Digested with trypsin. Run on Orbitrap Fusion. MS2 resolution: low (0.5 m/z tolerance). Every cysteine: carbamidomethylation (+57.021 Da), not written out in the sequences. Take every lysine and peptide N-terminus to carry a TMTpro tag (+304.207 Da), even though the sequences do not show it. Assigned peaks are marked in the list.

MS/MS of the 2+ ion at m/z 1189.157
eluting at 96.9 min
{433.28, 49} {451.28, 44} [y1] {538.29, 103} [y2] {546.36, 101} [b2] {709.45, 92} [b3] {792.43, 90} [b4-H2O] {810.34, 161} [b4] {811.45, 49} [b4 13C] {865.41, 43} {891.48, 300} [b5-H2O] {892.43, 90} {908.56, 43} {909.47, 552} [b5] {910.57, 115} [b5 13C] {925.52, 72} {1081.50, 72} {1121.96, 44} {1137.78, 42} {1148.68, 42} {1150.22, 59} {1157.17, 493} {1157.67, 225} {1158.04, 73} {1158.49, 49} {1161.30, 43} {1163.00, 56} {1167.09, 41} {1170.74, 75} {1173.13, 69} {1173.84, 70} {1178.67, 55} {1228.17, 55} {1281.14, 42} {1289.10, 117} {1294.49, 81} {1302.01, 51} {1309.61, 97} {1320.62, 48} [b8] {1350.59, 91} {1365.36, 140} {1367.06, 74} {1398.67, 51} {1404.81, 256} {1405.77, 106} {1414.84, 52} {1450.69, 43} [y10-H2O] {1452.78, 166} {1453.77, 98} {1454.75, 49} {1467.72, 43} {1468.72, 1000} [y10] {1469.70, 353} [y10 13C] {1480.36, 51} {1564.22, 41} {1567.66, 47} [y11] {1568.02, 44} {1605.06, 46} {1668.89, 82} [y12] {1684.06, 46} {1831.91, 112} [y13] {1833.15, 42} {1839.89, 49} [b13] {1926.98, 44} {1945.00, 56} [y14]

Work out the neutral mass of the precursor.
With 1.00728 as the proton mass, (m/z − 1.00728) × 2 = 2376.299 Da.

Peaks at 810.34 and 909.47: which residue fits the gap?
The residue matching the gap of 99.13 is valine (V), residue mass 99.07.

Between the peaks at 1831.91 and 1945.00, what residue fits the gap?
The peaks are 113.09 apart, matching leucine or isoleucine (L/I) with residue mass 113.08.

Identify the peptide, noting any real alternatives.
QIYTVPWQGTM(+15.99)TLSK
Probability: 99%
Other candidates: n/a

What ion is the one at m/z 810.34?
The signal at m/z 810.34 is annotated b4: the first 4 residues (QIYT), charge 1+.

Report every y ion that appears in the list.
y1, y2, y10, y11, y12, y13 and y14.

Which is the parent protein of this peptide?
Cystatin-C (CST3, O19092), residues 126 to 140 (shared; other genes: 1).

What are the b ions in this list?
b2, b3, b4, b5, b8 and b13.